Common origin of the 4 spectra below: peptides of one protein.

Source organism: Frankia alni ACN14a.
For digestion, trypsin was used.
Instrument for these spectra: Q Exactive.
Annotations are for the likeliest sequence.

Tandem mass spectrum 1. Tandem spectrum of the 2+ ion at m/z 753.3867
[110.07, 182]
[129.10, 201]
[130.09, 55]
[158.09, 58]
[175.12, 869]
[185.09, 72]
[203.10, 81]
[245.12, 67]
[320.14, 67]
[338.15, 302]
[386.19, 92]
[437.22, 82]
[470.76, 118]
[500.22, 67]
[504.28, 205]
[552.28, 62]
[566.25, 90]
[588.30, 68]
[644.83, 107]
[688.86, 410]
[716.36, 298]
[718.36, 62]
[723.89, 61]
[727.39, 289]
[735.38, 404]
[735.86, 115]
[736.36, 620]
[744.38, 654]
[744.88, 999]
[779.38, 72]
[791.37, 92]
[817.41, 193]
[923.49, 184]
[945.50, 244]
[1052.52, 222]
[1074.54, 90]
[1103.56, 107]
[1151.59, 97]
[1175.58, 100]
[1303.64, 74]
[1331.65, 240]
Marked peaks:
y1 +R 175.12
y6 727.39
y8++ +GR 470.76
y12++ 688.86
b3 +EAH 338.15
b4 +V 437.22
b5 +E 566.25
b7 +GR 779.38
b10 +PIN 1103.56
b10++ 552.28
b12 +PM 1331.65
y1-NH3 158.09
y3-NH3 386.19
y4-NH3 500.22
y8-NH3 923.49
y9-NH3 1052.52
y10-NH3 1151.59
y11-NH3++ 644.83
b3-H2O 320.14
precursor-H2O++ 744.38
precursor-NH3++ 744.88
imm(H) 110.07
Peptide: EAHVEGRPINPMR - confident, 99%

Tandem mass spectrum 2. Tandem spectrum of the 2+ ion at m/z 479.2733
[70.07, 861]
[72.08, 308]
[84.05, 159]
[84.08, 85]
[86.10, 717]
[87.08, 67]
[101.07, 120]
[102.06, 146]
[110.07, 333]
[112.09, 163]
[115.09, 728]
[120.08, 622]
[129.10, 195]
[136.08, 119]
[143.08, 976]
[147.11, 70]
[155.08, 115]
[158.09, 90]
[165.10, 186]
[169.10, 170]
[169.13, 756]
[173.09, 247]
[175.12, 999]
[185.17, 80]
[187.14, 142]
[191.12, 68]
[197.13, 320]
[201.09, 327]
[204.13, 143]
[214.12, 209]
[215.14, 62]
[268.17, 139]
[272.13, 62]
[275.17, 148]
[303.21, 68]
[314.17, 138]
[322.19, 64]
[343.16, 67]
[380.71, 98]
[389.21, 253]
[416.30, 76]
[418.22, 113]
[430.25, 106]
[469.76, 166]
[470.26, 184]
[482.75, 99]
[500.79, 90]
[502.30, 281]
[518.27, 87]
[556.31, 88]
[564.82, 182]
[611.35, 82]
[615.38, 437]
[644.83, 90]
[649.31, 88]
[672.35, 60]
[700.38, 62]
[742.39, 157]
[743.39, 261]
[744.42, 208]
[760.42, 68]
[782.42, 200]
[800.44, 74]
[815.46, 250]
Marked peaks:
y1 +K 147.11
y2 +G 204.13
y3 +A 275.17
y4 +N 389.21
y5 +L 502.30
y6 +L 615.38
y7 +E 744.42
y8 +A 815.46
b2 +AA 143.08
b3 +A 214.12
b4 +E 343.16
y1-H2O 129.10
a2 115.09
precursor-H2O++ 470.26
int(AEL) 314.17
imm(E-H2O) 84.05
imm(K-NH3) 84.08
imm(L/I) 86.10
imm(E) 102.06
Peptide: AAAELLNAGK - confident, 99%

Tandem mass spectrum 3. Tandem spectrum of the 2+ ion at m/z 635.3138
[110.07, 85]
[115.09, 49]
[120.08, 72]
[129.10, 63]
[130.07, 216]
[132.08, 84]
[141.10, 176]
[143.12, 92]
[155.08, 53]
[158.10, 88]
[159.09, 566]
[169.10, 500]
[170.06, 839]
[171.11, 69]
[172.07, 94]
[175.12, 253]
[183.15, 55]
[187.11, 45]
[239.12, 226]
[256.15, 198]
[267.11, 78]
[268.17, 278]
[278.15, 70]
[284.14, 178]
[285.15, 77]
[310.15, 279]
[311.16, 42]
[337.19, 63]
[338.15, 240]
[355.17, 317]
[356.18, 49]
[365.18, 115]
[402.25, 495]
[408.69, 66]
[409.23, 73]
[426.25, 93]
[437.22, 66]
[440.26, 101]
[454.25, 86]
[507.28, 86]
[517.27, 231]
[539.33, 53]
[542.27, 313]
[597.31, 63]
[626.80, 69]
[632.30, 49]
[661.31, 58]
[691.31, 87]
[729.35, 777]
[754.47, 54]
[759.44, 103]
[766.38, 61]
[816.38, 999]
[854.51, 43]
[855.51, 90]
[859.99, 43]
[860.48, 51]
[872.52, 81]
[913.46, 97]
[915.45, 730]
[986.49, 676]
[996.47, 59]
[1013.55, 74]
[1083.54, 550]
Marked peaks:
y1 +R 175.12
y4 +AGV 402.25
y5 +D 517.27
y6 +D 632.30
y7 +P 729.35
y7++ 365.18
y8 +S 816.38
y8++ 408.69
y9 +V 915.45
y10 +A 986.49
y11 +P 1083.54
y11++ 542.27
b2 +WP 284.14
b3 +A 355.17
b4 +V 454.25
a2 256.15
a4 426.25
precursor-NH3++ 626.80
int(PA-CO) 141.10
int(AV-CO) 143.12
int(PA) 169.10
int(AV) 171.11
int(VS) 187.11
int(PAV) 268.17
imm(W) 159.09
Peptide: WPAVSPDDAGVR - confident, 99%

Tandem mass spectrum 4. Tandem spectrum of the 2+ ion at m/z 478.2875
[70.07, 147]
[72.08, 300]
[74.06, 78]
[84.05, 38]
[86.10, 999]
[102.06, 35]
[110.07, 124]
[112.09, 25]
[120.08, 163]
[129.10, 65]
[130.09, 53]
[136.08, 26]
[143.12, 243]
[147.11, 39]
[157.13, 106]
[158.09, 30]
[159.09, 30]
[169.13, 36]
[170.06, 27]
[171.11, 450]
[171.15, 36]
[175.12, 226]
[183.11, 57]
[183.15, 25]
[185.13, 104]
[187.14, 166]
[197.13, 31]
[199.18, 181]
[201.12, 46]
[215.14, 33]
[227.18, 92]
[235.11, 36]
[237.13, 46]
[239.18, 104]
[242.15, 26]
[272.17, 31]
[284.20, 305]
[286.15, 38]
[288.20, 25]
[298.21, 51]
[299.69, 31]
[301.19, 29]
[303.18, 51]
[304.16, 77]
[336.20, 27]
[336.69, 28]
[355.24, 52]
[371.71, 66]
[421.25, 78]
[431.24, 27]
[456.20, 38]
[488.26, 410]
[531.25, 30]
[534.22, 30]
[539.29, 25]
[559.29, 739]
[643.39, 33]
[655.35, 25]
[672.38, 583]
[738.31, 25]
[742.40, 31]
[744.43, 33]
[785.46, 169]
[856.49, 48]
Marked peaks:
y1 +R 175.12
y3 +GA 303.18
y4 +Q 431.24
y5 +G 488.26
y6 +A 559.29
y7 +L 672.38
y7++ 336.69
y8 +I 785.46
y9 +A 856.49
b2 +VA 171.11
b3 +I 284.20
y1-NH3 158.09
y3-NH3 286.15
y7-NH3 655.35
a2 143.12
int(AI-CO) 157.13
int(AI) 185.13
int(IL-CO) 199.18
int(IL) 227.18
int(LAG) 242.15
int(AIL) 298.21
int(ILAG) 355.24
imm(V) 72.08
imm(Q-NH3) 84.05
imm(L/I) 86.10
imm(R-NH3) 112.09
Peptide: VAILAGQGAR - confident, 99%

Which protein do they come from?
Pyruvate dehydrogenase (FRAAL1802, Q0RPS6).

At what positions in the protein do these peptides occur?
WPAVSPDDAGVR (188-199), AAAELLNAGK (200-209), VAILAGQGAR (211-220), EAHVEGRPINPMR (358-370).

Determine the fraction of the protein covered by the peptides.
Together they cover 45 out of 595 residues (8%).